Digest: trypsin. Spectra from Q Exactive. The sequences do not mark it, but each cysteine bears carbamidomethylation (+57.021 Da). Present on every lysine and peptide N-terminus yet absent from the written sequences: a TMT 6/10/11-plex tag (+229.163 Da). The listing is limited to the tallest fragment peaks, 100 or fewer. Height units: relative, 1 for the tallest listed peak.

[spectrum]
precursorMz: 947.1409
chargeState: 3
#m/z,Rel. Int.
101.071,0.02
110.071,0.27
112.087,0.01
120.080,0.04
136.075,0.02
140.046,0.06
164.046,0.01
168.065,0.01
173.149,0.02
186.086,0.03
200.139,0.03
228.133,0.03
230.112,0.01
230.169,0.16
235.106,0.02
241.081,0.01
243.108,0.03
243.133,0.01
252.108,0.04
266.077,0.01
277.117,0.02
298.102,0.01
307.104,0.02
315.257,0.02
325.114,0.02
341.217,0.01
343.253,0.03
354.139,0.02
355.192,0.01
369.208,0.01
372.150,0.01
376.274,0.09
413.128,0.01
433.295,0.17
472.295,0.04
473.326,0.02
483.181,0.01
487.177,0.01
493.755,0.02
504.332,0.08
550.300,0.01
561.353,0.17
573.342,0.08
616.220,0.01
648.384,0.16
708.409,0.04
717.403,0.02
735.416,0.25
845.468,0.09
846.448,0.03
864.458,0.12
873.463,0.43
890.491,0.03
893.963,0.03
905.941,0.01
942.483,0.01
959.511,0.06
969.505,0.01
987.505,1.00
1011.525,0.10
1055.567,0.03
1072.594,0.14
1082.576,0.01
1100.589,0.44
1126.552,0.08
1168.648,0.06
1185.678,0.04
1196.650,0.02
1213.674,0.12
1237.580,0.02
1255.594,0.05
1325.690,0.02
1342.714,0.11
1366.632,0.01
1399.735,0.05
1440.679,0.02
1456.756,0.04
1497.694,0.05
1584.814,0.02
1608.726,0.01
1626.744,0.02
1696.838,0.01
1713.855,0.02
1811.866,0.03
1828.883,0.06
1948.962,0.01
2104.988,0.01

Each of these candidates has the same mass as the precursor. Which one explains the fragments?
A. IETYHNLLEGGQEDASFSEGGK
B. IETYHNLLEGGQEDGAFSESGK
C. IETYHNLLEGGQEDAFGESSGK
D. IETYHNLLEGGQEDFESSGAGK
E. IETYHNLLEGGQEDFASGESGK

Answer D: IETYHNLLEGGQEDFESSGAGK. b and y ions matched: 21 for A, 21 for B, 21 for C, 27 for D and 22 for E.

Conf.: firm, 99%
Explained peaks:
987.505 → b6+
1100.589 → b7+
873.463 → b5+
110.071 → Imm-H
735.416 → y6+
433.295 → y2+
561.353 → y4+
230.169 → tag ion
648.384 → y5+
1072.594 → a7+
1213.674 → b8+
864.458 → y7+
1342.714 → b9+
1011.525 → y8+
845.468 → a5+
376.274 → y1+
504.332 → y3+
573.342 → b3+
1126.552 → y9+
959.511 → a6+
1828.883 → b14+
1399.735 → b10+
1255.594 → y10+
1497.694 → y13+
120.080 → Imm-F
1185.678 → a8+
472.295 → b2+
1456.756 → b11+
252.108 → int. HN
343.253 → b1+
846.448 → y7-H2O+
200.139 → int. NL-CO
1811.866 → b14-NH3+
243.108 → int. GGQ
186.086 → int. GQ
228.133 → int. NL
1626.744 → y14+
1584.814 → b12+
1196.650 → b8-NH3+
136.075 → Imm-Y
101.071 → Imm-Q
1440.679 → y12+
1325.690 → b9-NH3+
717.403 → y6-H2O+
1237.580 → y10-H2O+
1713.855 → b13+
315.257 → a1+
277.117 → int. FE
1608.726 → y14-H2O+
1082.576 → b7-H2O+
372.150 → int. EGGQ
2104.988 → b16+
341.217 → int. NLL
1366.632 → y11-NH3+
243.133 → int. LE
1696.838 → b13-NH3+
905.941 → b14-H2O++